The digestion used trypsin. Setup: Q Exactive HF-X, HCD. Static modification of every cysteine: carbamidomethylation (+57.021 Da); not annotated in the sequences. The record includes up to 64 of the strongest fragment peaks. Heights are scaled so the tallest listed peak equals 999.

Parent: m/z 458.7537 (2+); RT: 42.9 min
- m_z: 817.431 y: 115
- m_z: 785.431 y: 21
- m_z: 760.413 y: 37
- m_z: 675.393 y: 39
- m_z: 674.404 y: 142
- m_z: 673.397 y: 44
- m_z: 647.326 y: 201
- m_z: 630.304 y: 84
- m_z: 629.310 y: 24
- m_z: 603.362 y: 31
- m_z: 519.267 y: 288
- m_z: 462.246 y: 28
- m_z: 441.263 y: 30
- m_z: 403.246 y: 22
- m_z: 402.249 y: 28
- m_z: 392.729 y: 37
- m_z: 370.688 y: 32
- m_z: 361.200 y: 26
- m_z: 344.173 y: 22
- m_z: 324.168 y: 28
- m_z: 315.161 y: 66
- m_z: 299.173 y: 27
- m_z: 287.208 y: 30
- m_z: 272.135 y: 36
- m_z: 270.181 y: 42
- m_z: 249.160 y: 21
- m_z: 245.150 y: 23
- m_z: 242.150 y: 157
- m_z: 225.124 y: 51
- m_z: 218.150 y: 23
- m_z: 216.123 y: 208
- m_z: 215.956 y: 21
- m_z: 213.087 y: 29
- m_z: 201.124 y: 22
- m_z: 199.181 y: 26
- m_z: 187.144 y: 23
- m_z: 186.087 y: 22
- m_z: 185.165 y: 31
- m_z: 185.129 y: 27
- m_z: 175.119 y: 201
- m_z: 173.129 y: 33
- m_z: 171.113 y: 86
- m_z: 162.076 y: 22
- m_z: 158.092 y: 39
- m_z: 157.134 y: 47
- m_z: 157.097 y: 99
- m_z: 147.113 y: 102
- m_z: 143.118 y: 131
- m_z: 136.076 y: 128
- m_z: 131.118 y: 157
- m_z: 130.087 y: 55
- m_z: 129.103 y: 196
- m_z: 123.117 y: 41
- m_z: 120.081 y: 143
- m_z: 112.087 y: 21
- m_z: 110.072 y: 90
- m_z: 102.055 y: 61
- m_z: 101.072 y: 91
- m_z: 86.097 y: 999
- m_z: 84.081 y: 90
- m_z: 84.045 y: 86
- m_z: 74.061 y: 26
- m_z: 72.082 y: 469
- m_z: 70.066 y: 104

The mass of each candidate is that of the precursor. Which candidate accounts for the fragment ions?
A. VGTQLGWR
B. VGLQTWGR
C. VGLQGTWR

VGLQGTWR, labeled C. How many b and y ions match? 5 for A, 8 for B and 10 for C.

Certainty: 0.99
Ions assigned:
* 86.097 = imm L/I
* 72.082 = imm V
* 519.267 = y(4)
* 175.119 = y(1)
* 647.326 = y(5)
* 129.103 = a(2)
* 242.150 = int LQ
* 143.118 = int GL-28
* 817.431 = y(7)
* 157.097 = b(2)
* 101.072 = imm Q
* 84.045 = imm Q-17
* 171.113 = int GL
* 630.304 = y(5)-17
* 315.161 = y(5)-18^2
* 270.181 = b(3)
* 158.092 = y(1)-17
* 760.413 = y(6)
* 462.246 = y(3)
* 324.168 = y(5)^2
* 299.173 = int GLQ
* 361.200 = y(2)
* 74.061 = imm T
* 629.310 = y(5)-18
* 344.173 = y(2)-17
* 186.087 = int QG
* 112.087 = imm R-17